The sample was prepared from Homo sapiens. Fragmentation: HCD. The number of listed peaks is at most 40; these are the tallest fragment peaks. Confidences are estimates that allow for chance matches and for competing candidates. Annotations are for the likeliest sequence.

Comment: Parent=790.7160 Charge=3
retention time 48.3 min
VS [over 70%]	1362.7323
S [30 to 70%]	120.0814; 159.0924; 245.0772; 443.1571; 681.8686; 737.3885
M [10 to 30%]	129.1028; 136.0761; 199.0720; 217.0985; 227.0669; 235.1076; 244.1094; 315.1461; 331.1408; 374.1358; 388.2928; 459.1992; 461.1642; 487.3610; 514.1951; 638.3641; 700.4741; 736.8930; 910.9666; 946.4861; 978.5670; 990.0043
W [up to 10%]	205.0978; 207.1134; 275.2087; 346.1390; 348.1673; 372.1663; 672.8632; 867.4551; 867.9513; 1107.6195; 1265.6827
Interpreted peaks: [(120.0814, "imm F"), (129.1028, "y1-H2O"), (136.0761, "imm Y"), (159.0924, "imm W"), (207.1134, "int(FS-CO)"), (217.0985, "int(FS-H2O)"), (227.0669, "b2-H2O"), (235.1076, "int(FS)"), (244.1094, "int(GW)"), (245.0772, "b2"), (275.2087, "y2"), (315.1461, "int(WQ)"), (331.1408, "int(SGW)"), (372.1663, "int(GWQ)"), (374.1358, "b3-H2O"), (388.2928, "y3"), (459.1992, "int(SGWQ)"), (461.1642, "b4-H2O"), (487.3610, "y4"), (672.8632, "y12-H2O^2"), (681.8686, "y12^2"), (700.4741, "y6"), (736.8930, "y13-H2O^2"), (737.3885, "y13-NH3^2"), (867.4551, "y15^2"), (867.9513, "y15^2 iso1"), (910.9666, "y16^2"), (946.4861, "y17^2"), (978.5670, "y8"), (990.0043, "y18^2"), (1107.6195, "y9"), (1265.6827, "y11"), (1362.7323, "y12")]
Sequences that fit:
1) Q(+0.98)DFSASGWQPGTEYDNVVLKK (very strong)
Precursor mass error: +3.6 ppm; Backbone bonds with an ion: 13 of 20; Protein: Docking protein 2 (DOK2, O60496); Measured neutral mass: 2369.126 Da